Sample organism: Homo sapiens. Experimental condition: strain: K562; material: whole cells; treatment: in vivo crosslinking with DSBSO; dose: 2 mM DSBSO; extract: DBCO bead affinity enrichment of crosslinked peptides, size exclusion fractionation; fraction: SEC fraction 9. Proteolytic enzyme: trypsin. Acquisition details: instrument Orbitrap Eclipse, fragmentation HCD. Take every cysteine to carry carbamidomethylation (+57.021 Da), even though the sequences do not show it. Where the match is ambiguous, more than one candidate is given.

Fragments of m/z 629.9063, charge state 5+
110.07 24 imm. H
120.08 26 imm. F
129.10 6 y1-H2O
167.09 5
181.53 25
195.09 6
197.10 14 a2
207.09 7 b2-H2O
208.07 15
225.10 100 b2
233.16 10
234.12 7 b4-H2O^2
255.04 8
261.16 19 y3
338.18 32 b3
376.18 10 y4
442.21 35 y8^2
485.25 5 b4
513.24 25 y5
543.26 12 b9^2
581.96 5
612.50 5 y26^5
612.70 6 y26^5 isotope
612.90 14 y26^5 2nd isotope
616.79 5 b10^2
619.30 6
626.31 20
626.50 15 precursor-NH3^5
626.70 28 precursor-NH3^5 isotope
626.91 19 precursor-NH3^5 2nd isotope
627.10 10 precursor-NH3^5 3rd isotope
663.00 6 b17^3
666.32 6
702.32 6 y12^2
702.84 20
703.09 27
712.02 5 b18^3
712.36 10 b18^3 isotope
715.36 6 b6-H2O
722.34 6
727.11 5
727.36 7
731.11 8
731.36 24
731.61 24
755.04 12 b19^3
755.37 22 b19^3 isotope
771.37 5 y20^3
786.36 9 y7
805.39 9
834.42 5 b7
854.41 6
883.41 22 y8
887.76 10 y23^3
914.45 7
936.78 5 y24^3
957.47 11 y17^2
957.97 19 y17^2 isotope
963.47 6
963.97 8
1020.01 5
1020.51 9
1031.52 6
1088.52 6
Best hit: SHIFTFTHNFSGPLRPFFEPCLHDGGK
Confidence: very high, 99%
Modifications: only the fixed ones
Formula: C146H205N39O38S
Mass error: -2.5 ppm
Explained intensity: 66%
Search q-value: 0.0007
Source protein: Erythroid membrane-associated protein (ERMAP, Q96PL5)
Neutral mass: 3144.495 Da
Order not fixed by the main ion series: T5-T7, H8-N9, S11-R15, P16-F17, C21-L22, G25-K27